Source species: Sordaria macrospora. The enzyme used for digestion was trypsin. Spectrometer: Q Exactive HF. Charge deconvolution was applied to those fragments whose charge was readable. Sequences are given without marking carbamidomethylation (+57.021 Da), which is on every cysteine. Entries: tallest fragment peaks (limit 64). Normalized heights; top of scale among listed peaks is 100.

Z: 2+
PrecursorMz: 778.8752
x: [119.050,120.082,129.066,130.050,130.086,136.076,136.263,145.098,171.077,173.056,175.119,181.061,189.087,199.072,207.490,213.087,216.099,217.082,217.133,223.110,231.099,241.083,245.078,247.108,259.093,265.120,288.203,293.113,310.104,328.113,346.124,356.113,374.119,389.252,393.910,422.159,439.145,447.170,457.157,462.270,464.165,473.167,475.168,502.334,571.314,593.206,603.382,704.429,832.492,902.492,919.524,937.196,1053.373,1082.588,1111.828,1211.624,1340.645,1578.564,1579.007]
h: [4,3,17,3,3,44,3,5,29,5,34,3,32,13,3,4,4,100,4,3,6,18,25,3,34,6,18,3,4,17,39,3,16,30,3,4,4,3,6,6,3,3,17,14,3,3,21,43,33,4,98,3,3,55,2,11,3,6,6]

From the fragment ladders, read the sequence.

Precursor neutral mass is 1555.736 Da (m/z 778.8752, charge state 2+).

y series (read from the C-terminus; start 19.018, water plus a proton):
y1 175.119: +156.101 = R
y2 288.203: +113.084 = L/I
y3 389.252: +101.049 = T
y4 502.334: +113.082 = L/I
y5 603.382: +101.048 = T
y6 704.429: +101.047 = T
y7 832.492: +128.063 = Q
y8 919.524: +87.032 = S
y9 1082.588: +163.064 = Y
y10 1211.624: +129.036 = E
The last y ion falls 345.12 short of MH+, which corresponds to a gap, not read here

b-ion series, N-terminus onward, starting at 1.007 (a proton):
b2 217.082: +216.075 = a gap consistent with D + T, or E + S
b3 346.124: +129.042 = E
b4 475.168: +129.044 = E

These singly charged ions give only part of the sequence: [gap 216.075]EEYSQTTLTLR. L stands for leucine or isoleucine, which have the same mass.

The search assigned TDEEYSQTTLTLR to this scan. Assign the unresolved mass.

The gap of 216.075 is TD, calculated 216.075.
Whole peptide: calculated 1555.737 Da, measured 1555.736.

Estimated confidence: 99%
Fragment assignments: y1 = 175.119, y2 = 288.203, y3 = 389.252, y4 = 502.334, y5 = 603.382, y6 = 704.429, y7 = 832.492, y8 = 919.524, y9 = 1082.588, y10 = 1211.624, b2 = 217.082, b3 = 346.124, b4 = 475.168, y8-NH3 = 902.492, b2-H2O = 199.072, b3-H2O = 328.113, b4-H2O = 457.157, a2 = 189.087, a4 = 447.170, internal-SQ = 216.099, internal-EE-CO = 231.099, internal-EE-H2O = 241.083, internal-DE = 245.078, internal-EE = 259.093, internal-EY-CO = 265.120, internal-EY = 293.113, internal-DEE = 374.119, internal-EEY = 422.159, imm Y = 136.076